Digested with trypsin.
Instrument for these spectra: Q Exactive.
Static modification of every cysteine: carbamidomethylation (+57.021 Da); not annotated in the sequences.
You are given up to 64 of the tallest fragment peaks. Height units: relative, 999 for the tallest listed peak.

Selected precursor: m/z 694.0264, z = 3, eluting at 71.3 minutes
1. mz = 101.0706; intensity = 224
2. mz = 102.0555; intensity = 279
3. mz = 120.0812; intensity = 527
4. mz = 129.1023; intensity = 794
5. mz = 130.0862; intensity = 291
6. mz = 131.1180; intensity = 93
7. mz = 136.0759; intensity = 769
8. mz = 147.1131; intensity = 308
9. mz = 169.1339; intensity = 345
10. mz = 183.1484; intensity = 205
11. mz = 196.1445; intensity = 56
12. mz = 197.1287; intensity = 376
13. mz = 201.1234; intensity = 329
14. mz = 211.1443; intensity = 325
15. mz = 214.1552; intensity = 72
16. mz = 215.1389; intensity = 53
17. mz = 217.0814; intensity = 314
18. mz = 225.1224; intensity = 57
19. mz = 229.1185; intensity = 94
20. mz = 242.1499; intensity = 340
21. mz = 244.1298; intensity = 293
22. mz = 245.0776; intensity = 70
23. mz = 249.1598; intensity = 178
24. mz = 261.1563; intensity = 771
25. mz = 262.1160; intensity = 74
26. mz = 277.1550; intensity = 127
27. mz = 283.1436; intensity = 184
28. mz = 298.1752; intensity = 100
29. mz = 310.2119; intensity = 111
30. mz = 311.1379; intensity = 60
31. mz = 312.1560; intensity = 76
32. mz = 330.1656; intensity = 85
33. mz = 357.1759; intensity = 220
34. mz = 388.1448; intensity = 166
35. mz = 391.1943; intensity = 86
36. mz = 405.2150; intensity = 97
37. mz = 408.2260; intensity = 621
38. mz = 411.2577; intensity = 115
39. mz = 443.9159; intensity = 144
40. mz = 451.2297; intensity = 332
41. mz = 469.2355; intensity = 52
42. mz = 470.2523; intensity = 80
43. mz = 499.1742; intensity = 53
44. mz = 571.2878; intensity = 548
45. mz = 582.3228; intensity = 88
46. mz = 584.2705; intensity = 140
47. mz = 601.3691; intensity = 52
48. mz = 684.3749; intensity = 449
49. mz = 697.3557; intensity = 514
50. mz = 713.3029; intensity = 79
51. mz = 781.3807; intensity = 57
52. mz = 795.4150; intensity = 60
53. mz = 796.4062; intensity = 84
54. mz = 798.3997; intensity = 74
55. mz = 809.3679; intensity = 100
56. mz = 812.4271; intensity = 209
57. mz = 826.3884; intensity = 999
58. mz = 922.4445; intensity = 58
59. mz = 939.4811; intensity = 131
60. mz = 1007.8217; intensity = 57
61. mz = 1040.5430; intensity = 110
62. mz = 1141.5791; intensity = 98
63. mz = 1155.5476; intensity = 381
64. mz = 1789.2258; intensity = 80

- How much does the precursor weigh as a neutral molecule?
  2079.057 Da, which is the difference m/z − 1.00728 multiplied by 3.

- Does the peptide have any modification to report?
  No modifications to list.

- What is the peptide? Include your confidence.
  LPVTGNDELTDLQLYFNK
How sure: confident, 98%
Runners-up: none found

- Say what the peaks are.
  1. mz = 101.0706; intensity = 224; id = imm Q
2. mz = 102.0555; intensity = 279; id = imm E
3. mz = 120.0812; intensity = 527; id = imm F
4. mz = 129.1023; intensity = 794; id = y1-H2O
5. mz = 130.0862; intensity = 291; id = y1-NH3
6. mz = 131.1180; intensity = 93; id = unknown
7. mz = 136.0759; intensity = 769; id = imm Y
8. mz = 147.1131; intensity = 308; id = y1
9. mz = 169.1339; intensity = 345; id = PV-CO internal
10. mz = 183.1484; intensity = 205; id = a2
11. mz = 196.1445; intensity = 56; id = unknown
12. mz = 197.1287; intensity = 376; id = PV internal
13. mz = 201.1234; intensity = 329; id = VT internal
14. mz = 211.1443; intensity = 325; id = b2
15. mz = 214.1552; intensity = 72; id = LQ-CO internal
16. mz = 215.1389; intensity = 53; id = LT internal
17. mz = 217.0814; intensity = 314; id = TD internal
18. mz = 225.1224; intensity = 57; id = unknown
19. mz = 229.1185; intensity = 94; id = DL internal
20. mz = 242.1499; intensity = 340; id = LQ internal
21. mz = 244.1298; intensity = 293; id = y2-NH3
22. mz = 245.0776; intensity = 70; id = DE internal
23. mz = 249.1598; intensity = 178; id = LY-CO internal
24. mz = 261.1563; intensity = 771; id = y2
25. mz = 262.1160; intensity = 74; id = unknown
26. mz = 277.1550; intensity = 127; id = LY internal
27. mz = 283.1436; intensity = 184; id = YF-CO internal
28. mz = 298.1752; intensity = 100; id = PVT internal
29. mz = 310.2119; intensity = 111; id = b3
30. mz = 311.1379; intensity = 60; id = YF internal
31. mz = 312.1560; intensity = 76; id = LTD-H2O internal
32. mz = 330.1656; intensity = 85; id = LTD internal
33. mz = 357.1759; intensity = 220; id = DLQ internal
34. mz = 388.1448; intensity = 166; id = TGND internal
35. mz = 391.1943; intensity = 86; id = y3-NH3
36. mz = 405.2150; intensity = 97; id = QLY internal
37. mz = 408.2260; intensity = 621; id = y3
38. mz = 411.2577; intensity = 115; id = b4
39. mz = 443.9159; intensity = 144; id = unknown
40. mz = 451.2297; intensity = 332; id = unknown
41. mz = 469.2355; intensity = 52; id = unknown
42. mz = 470.2523; intensity = 80; id = unknown
43. mz = 499.1742; intensity = 53; id = unknown
44. mz = 571.2878; intensity = 548; id = y4
45. mz = 582.3228; intensity = 88; id = b6
46. mz = 584.2705; intensity = 140; id = PVTGND internal
47. mz = 601.3691; intensity = 52; id = unknown
48. mz = 684.3749; intensity = 449; id = y5
49. mz = 697.3557; intensity = 514; id = b7
50. mz = 713.3029; intensity = 79; id = unknown
51. mz = 781.3807; intensity = 57; id = unknown
52. mz = 795.4150; intensity = 60; id = y6-NH3
53. mz = 796.4062; intensity = 84; id = unknown
54. mz = 798.3997; intensity = 74; id = a8
55. mz = 809.3679; intensity = 100; id = b8-NH3
56. mz = 812.4271; intensity = 209; id = y6
57. mz = 826.3884; intensity = 999; id = b8
58. mz = 922.4445; intensity = 58; id = b9-NH3
59. mz = 939.4811; intensity = 131; id = b9
60. mz = 1007.8217; intensity = 57; id = unknown
61. mz = 1040.5430; intensity = 110; id = b10
62. mz = 1141.5791; intensity = 98; id = y9
63. mz = 1155.5476; intensity = 381; id = b11
64. mz = 1789.2258; intensity = 80; id = unknown

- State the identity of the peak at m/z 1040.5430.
  The signal at m/z 1040.5430 is annotated b10: the first 10 residues (LPVTGNDELT), charge 1+.